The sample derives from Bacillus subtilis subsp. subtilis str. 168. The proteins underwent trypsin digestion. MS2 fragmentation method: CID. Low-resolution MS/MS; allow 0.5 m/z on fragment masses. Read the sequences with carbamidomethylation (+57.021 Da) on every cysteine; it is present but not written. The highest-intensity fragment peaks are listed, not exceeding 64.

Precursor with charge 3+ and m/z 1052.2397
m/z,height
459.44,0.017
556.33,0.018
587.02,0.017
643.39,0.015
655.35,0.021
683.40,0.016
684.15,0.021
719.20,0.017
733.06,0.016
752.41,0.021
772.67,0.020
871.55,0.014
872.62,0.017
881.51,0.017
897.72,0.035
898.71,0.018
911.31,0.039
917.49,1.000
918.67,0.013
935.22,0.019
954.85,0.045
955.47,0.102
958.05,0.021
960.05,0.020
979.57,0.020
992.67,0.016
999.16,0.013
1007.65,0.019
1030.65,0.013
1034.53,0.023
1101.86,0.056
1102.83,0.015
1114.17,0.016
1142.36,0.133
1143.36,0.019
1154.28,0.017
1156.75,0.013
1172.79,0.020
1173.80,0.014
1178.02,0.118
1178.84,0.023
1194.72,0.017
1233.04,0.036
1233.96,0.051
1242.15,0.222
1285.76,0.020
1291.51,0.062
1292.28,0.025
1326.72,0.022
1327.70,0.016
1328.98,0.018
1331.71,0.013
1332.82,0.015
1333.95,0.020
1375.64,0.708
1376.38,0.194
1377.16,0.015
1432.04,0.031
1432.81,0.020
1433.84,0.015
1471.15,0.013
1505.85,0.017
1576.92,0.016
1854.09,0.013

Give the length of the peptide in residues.
Peptide length = 30 residues.

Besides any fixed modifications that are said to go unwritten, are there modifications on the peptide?
No.

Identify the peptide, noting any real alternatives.
EYIPAVQAGLEDALENGVLAGFPLIDIKAK
Confidence: confident, 99%
Runners-up: none close

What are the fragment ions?
y27+++ at 917.49, y27++ at 1375.64, y24++ at 1242.15, y22++ at 1142.36, b23++ or y23++ at 1178.02, y10+ at 1101.86, y28+++ at 954.85, y8+ at 897.72, y28++ at 1432.04, y26++ at 1326.72, b6-H2O+ at 655.35, y12+ at 1285.76, y8+ 13C at 898.71, y10+ 13C at 1102.83

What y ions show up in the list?
y8, y10, y12, y22, y24, y26, y27 and y28.